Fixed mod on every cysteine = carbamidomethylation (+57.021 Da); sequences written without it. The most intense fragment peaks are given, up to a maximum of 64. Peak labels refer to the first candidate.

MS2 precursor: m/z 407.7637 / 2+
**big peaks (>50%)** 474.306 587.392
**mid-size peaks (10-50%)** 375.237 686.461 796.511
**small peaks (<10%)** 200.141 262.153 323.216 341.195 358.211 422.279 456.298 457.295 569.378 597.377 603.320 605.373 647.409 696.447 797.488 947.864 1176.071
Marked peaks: 262.153 [y2]; 375.237 [y3]; 474.306 [y4]; 587.392 [y5]; 686.461 [y6]; 358.211 [y3-NH3]; 456.298 [y4-H2O]; 569.378 [y5-H2O]; 422.279 [b4-H2O]; 200.141 [a2]
Leading candidate: QVIVLSR
Posterior probability: 0.70
Other contenders: QVLVLSR (confidence 0.30)
I/L variants: identical fragment masses.
Precursor neutral mass: 813.513 Da

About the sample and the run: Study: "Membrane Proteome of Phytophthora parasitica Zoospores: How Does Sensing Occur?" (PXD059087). organism=Phytophthora nicotianae. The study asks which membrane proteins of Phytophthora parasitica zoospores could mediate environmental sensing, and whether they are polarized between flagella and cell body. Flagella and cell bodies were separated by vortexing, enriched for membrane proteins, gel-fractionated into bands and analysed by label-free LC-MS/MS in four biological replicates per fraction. Sample details: material: zoospore flagella membrane fraction; time: zoospore stage; medium: V8 liquid medium, then 2% water agar for 7 days, zoospores released in water; extract: membrane-enriched (Mem-PER), SDS-PAGE gel band in-gel tryptic digest. Cleavage enzyme: trypsin. The instrument was timsTOF Pro.